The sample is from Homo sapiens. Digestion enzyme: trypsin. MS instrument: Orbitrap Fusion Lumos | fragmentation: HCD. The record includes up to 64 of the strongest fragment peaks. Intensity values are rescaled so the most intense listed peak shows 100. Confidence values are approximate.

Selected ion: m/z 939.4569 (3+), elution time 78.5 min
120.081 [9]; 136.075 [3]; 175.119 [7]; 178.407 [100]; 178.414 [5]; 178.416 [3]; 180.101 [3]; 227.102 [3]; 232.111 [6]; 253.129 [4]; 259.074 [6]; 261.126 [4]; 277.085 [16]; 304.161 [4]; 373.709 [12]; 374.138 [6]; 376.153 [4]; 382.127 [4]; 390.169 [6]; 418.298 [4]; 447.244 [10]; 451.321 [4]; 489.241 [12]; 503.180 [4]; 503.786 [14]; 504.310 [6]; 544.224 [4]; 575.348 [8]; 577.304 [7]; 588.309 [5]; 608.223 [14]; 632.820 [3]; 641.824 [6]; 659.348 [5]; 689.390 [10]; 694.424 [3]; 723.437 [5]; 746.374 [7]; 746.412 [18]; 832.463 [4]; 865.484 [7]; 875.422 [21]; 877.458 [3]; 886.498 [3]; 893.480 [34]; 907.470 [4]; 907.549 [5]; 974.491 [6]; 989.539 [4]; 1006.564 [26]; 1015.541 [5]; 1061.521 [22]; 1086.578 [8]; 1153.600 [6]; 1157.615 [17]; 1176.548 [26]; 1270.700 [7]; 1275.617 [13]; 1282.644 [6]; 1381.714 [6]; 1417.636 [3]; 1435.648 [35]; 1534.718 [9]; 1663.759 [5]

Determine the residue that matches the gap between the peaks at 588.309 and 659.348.
The separation is 71.039, consistent with alanine (A) at residue mass 71.037.

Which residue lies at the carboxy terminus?
Arginine, symbol R.

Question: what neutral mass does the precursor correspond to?
The neutral mass is 2815.349 Da, from (m/z − 1.00728) × 3.

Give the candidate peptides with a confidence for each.
[+304.2071]-AGAANGFLM[+15.9949]EVC[+57.0215]VDSVESAVNAER, very high, 99%

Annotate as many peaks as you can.
  175.12 y1+
  304.16 y2+
  489.24 y4+
  588.31 y5+
  659.35 y6+
  746.37 y7+
  875.42 y8+
  974.49 y9+
  1061.52 y10+
  1176.55 y11+
  1275.62 y12+
  1435.65 y13+
  1534.72 y14+
  1663.76 y15+
  504.31 b3+
  575.35 b4+
  689.39 b5+
  746.41 b6+
  893.48 b7+
  1006.56 b8+
  1153.60 b9+
  1282.64 b10+
  1381.71 b11+
  1417.64 y13-H2O+
  989.54 b8-NH3+
  865.48 a7+
  259.07 M[+15.9949]E-H2O internal
  261.13 LM[+15.9949] internal
  277.09 M[+15.9949]E internal
  376.15 M[+15.9949]EV internal
  390.17 LM[+15.9949]E internal
  120.08 Imm-F

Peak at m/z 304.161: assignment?
The peak at m/z 304.161 is the ion y2+, which here means the last 2 residues (ER), charge 1+.